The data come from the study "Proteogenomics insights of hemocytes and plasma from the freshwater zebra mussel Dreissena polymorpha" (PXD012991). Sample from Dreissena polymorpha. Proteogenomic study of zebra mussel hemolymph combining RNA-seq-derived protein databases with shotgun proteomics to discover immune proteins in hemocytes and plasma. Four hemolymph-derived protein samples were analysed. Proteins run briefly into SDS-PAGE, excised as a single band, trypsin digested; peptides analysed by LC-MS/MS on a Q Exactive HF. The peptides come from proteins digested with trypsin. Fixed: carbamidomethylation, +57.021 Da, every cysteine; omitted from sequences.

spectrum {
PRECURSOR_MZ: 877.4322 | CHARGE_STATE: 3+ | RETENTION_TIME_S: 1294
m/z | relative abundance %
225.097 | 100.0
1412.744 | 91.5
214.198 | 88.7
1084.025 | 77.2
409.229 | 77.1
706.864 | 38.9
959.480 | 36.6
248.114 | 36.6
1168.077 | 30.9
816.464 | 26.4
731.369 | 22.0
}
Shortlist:
1. HSAPAPQEASNGAPEVKEVNAHPHR, 0.90
PTMs: none | Theoretical neutral mass: 2629.2746 Da | Mass error: +0.1 ppm | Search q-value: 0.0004 | Protein: Coronin (DPMN_178952, A0A9D4EDQ1) | Protein's organism: Dreissena polymorpha | Precursor neutral mass: 2629.275 Da
Labelled peaks: b(2) = 225.097, y(3) = 409.229, y(12)^2 = 706.864, y(6) = 731.369, y(8) = 959.480, y(20)^2 = 1084.025, y(22)^2 = 1168.077, y(12) = 1412.744